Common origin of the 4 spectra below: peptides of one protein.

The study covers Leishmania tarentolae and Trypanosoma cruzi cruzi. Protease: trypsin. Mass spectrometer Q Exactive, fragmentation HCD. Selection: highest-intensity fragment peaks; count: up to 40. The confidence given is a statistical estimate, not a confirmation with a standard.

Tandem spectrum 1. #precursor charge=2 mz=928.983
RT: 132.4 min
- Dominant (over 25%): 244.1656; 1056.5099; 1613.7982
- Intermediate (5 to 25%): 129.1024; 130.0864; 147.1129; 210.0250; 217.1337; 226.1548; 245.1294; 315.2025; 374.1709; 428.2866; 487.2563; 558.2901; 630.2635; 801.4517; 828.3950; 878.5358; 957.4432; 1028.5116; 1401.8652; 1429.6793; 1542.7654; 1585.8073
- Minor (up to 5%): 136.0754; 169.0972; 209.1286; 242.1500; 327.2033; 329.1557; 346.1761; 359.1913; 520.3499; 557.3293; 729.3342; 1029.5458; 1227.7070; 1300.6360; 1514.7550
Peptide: GRDWDVVEVPFELAPK
ID confidence: high, 99%
Labelled peaks: 129.1024 (y1-H2O) | 130.0864 (y1-NH3) | 147.1129 (y1) | 169.0972 (int AP) | 217.1337 (int PF-CO) | 226.1548 (y2-H2O) | 244.1656 (y2) | 245.1294 (int PF) | 315.2025 (y3) | 329.1557 (b3) | 374.1709 (int PFE) | 428.2866 (y4) | 487.2563 (int PFEL) | 557.3293 (y5) | 558.2901 (int PFELA) | 630.2635 (b5) | 729.3342 (b6) | 801.4517 (y7) | 828.3950 (b7) | 957.4432 (b8) | 1028.5116 (a9) | 1056.5099 (b9) | 1227.7070 (y11) | 1300.6360 (b11) | 1429.6793 (b12) | 1514.7550 (a13) | 1542.7654 (b13) | 1585.8073 (a14) | 1613.7982 (b14)

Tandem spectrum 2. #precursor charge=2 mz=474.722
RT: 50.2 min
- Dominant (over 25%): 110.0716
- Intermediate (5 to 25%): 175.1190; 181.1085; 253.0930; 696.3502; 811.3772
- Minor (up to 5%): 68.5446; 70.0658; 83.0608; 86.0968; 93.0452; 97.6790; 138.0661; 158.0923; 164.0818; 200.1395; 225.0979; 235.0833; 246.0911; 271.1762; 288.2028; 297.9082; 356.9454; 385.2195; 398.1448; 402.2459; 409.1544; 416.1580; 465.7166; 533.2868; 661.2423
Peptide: HDYMNIR
ID confidence: high, 99%
Labelled peaks: 86.0968 (imm L/I) | 110.0716 (imm H) | 158.0923 (y1-NH3) | 175.1190 (y1) | 225.0979 (a2) | 235.0833 (b2-H2O) | 246.0911 (int MN) | 253.0930 (b2) | 271.1762 (y2-NH3) | 288.2028 (y2) | 385.2195 (y3-NH3) | 398.1448 (b3-H2O) | 402.2459 (y3) | 409.1544 (int YMN) | 416.1580 (b3) | 465.7166 (p-H2O(2+)) | 533.2868 (y4) | 661.2423 (b5) | 696.3502 (y5) | 811.3772 (y6)

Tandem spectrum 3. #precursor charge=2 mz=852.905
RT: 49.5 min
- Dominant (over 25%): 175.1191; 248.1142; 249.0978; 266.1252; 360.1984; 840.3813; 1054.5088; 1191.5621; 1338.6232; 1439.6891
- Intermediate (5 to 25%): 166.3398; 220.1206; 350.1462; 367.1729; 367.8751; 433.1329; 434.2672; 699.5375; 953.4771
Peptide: QHTFHTLPMHDANR
ID confidence: high, 99%
Labelled peaks: 175.1191 (y1) | 248.1142 (b2-H2O) | 249.0978 (b2-NH3) | 266.1252 (b2) | 350.1462 (b3-NH3) | 360.1984 (y3) | 367.1729 (b3) | 840.3813 (y7) | 953.4771 (y8) | 1054.5088 (y9) | 1191.5621 (y10) | 1338.6232 (y11) | 1439.6891 (y12)

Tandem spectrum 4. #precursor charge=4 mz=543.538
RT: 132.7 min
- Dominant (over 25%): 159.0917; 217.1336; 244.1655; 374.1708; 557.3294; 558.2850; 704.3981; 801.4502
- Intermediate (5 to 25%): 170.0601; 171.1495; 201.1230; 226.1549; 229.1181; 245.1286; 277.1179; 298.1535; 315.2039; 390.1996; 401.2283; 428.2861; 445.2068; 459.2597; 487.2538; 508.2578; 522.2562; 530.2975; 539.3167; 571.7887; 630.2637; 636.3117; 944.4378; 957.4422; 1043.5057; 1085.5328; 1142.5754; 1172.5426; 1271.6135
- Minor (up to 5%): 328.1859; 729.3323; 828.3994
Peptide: WKGRDWDVVEVPFELAPK
ID confidence: high, 99%
Labelled peaks: 159.0917 (imm W) | 201.1230 (int VE-CO) | 217.1336 (int PF-CO) | 226.1549 (y2-H2O) | 229.1181 (int VE) | 244.1655 (y2) | 245.1286 (int PF) | 277.1179 (int FE) | 298.1535 (b2-NH3) | 315.2039 (y3) | 328.1859 (int VVE) | 374.1708 (int PFE) | 390.1996 (int FEL) | 401.2283 (y7(2+)) | 428.2861 (y4) | 487.2538 (int PFEL) | 522.2562 (b8(2+)) | 539.3167 (y5-H2O) | 557.3294 (y5) | 571.7887 (b9(2+)) | 636.3117 (b10(2+)) | 704.3981 (y6) | 801.4502 (y7) | 944.4378 (b7) | 1043.5057 (b8) | 1142.5754 (b9) | 1271.6135 (b10)

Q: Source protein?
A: Uncharacterized protein (LtaPh_1015100, A0A640KAA9, Leishmania tarentolae).

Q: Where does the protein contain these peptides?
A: QHTFHTLPMHDANR (99-112), WKGRDWDVVEVPFELAPK (159-176), GRDWDVVEVPFELAPK (161-176), HDYMNIR (198-204).

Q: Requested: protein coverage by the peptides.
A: Of the 245 residues in the protein, the peptides cover 39, or 16%.